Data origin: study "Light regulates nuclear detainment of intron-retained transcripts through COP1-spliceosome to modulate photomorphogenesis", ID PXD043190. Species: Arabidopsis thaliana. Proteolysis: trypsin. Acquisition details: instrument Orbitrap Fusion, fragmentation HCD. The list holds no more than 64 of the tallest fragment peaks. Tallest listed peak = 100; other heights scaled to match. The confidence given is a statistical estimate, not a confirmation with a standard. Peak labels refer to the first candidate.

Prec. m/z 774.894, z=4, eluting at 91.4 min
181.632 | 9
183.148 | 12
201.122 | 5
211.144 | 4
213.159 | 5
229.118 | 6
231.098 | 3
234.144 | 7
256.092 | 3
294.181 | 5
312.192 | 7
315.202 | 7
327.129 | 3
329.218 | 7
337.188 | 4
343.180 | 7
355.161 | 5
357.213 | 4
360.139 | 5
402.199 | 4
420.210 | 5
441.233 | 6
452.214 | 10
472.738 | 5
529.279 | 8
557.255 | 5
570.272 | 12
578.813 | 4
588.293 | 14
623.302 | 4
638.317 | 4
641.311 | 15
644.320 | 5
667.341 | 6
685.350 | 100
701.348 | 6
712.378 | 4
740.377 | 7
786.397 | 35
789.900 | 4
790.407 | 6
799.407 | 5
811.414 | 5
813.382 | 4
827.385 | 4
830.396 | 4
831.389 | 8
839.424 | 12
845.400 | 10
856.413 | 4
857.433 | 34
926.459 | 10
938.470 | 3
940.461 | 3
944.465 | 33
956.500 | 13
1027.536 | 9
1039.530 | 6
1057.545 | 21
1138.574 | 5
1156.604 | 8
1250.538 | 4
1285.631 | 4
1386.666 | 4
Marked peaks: 234.144 y(2); 420.210 y(4); 588.293 y(6); 685.350 y(7); 343.180 y(7)(2+); 786.397 y(8); 857.433 y(9); 956.500 y(10); 1027.536 y(11); 1285.631 y(13); 1386.666 y(14); 201.122 b(2); 357.213 b(4); 644.320 b(7); 701.348 b(8); 845.400 b(10); 944.465 b(11); 1057.545 b(12); 1156.604 b(13); 402.199 y(4)-H2O; 667.341 y(7)-H2O; 839.424 y(9)-H2O; 1138.574 y(12)-H2O; 570.272 y(12)-NH3(2+); 789.900 y(16)-H2O(2+); 790.407 y(16)-NH3(2+); 827.385 b(10)-H2O; 926.459 b(11)-H2O; 1039.530 b(12)-H2O; 329.218 a(4); 183.148 internal-PI-CO; 211.144 internal-PI; 213.159 internal-VI; 229.118 internal-VE; 231.098 internal-TE; 294.181 internal-PIT-H2O; 312.192 internal-PIT; 337.188 internal-PPAA; 355.161 internal-PAAD; 360.139 internal-TEE; 441.233 internal-PITE; 452.214 internal-PPAAD; 641.311 internal-PITEEA
Candidate: ISGVSAEGSGVIVEGSAPITEEAVATPPAADSK
P(correct): 99%
PTMs: none
Molecular formula: C132H218N34O51
Monoisotopic mass: 3095.5510 Da
Neutral mass: 3095.547 Da
Order not fixed by the main ion series: I1-S2, G3-V4, S5-E7, S9-G10, E14-I19, P28-A29, A30-D31, S32-K33